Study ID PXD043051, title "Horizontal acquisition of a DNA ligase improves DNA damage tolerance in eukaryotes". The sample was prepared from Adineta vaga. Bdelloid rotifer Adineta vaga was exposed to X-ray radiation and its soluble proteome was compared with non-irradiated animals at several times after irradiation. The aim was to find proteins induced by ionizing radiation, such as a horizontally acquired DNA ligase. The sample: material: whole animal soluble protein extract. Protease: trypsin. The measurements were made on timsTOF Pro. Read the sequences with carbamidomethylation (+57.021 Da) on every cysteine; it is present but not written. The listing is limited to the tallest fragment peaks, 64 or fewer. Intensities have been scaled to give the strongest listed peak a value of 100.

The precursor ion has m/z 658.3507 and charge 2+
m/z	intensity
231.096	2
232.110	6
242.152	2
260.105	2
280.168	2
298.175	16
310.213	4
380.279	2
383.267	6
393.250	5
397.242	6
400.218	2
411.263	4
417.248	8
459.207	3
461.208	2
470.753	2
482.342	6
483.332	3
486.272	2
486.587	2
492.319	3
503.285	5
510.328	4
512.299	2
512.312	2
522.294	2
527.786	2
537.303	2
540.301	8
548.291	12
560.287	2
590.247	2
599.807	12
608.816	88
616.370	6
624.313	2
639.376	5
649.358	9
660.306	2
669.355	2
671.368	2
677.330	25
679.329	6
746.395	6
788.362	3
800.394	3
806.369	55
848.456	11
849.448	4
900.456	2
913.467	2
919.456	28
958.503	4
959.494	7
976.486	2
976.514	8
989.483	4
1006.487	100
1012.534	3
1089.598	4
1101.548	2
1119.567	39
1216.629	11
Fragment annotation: 417.248 (y3 +LER), 548.291 (y4 +M), 677.330 (y5 +E), 806.369 (y6 +E), 919.456 (y7 +L), 1006.487 (y8 +S), 1119.567 (y9 +L), 560.287 (y9^2), 1216.629 (y10 +P), 608.816 (y10^2), 310.213 (b3 +VPL), 397.242 (b4 +S), 510.328 (b5 +L), 639.376 (b6 +E), 1012.534 (b9 +EML), 400.218 (y3-17), 660.306 (y5-17), 788.362 (y6-18), 1101.548 (y9-18), 599.807 (y10-18^2), 492.319 (b5-18), 280.168 (int(PLS-18)), 298.175 (int(PLS)), 411.263 (int(PLSL)), 459.207 (int(SLEE)), 540.301 (int(PLSLE))
Rank 1: VPLSLEEMLER (prob. 99%)
PTMs: none
Molecular formula: C57H98N14O19S
Calculated monoisotopic mass: 1314.6853 Da
Error: +1.1 ppm
Matched intensity: 76%
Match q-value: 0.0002
Observed mass: 1314.687 Da
Order not shown by the fragments: E10-R11